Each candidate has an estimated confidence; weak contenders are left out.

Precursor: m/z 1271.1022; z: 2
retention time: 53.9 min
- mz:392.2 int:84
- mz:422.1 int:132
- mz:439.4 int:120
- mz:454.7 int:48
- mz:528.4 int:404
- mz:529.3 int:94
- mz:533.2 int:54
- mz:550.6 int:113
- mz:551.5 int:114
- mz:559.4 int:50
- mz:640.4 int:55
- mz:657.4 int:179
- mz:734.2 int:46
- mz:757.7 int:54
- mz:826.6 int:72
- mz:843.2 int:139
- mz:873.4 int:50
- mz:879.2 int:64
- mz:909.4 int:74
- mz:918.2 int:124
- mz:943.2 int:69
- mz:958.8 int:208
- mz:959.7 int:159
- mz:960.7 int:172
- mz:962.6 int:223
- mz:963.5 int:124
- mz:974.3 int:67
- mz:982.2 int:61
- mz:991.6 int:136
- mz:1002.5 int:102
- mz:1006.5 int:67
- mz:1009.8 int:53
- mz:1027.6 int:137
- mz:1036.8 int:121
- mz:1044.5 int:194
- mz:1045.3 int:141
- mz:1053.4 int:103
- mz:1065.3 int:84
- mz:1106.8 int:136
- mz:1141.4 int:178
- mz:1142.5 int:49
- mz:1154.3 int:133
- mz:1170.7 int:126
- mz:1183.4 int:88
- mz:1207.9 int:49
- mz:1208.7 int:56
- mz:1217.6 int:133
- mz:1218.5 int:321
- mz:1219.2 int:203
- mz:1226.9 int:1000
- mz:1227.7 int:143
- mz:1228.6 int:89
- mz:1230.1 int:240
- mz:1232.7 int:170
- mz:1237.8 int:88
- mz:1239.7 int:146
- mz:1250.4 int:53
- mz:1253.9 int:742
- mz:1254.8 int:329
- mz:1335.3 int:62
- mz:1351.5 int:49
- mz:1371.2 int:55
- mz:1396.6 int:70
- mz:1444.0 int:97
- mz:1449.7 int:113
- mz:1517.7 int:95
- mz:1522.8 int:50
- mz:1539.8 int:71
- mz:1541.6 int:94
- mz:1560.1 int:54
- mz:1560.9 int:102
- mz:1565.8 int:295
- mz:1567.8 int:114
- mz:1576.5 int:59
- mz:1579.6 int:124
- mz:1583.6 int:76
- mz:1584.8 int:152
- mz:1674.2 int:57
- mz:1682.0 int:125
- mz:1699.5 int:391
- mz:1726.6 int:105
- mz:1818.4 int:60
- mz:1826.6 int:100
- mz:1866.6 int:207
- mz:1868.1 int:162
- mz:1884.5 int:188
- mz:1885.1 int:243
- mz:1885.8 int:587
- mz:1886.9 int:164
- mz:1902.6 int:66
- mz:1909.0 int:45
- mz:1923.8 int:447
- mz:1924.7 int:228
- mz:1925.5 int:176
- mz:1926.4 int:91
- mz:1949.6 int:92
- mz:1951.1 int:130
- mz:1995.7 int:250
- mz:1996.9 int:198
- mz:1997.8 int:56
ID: ELIVYPTGETM[+15.9949]REYWEPNNLA
Reliability: near certain, 99%
Runners-up: none in contention
Modifications: oxidation on M11
Elemental formula: C114H169N27O37S
Theoretical neutral mass: 2540.1893 Da
Explained intensity: 27%
Cleavages seen: 9 of 20
Precursor neutral mass: 2540.190 Da
Order not shown by the fragments: E1-Y5, P6-G8, T10-M11, R12-E13, P17-L20
Peak assignments: y5 = 528.4; y5 13C = 529.3; y6-NH3 = 640.4; y6 = 657.4; y7 = 843.2; b8 = 873.4; b15(2+) = 943.2; y16(2+) = 962.6; b9 = 1002.5; y8 = 1006.5; b20(2+) = 1226.9; b11-H2O = 1232.7; b11 = 1250.4; b13-H2O = 1517.7; y12-NH3 = 1522.8; y12 = 1539.8; b15-NH3 = 1868.1; b15 = 1885.1; y16 = 1923.8; y16 13C = 1924.7

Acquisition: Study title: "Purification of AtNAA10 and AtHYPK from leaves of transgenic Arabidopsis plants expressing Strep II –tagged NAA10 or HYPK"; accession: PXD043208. organism=Arabidopsis thaliana. Sample details: material: leaf; time: 6 weeks after germination; medium: soil, short-day; extract: Strep-Tactin XT affinity pull-down eluate. The protease here was trypsin. The spectra come from Q Exactive HF, and fragmentation was by CID. Fragment tolerance: 0.5 m/z.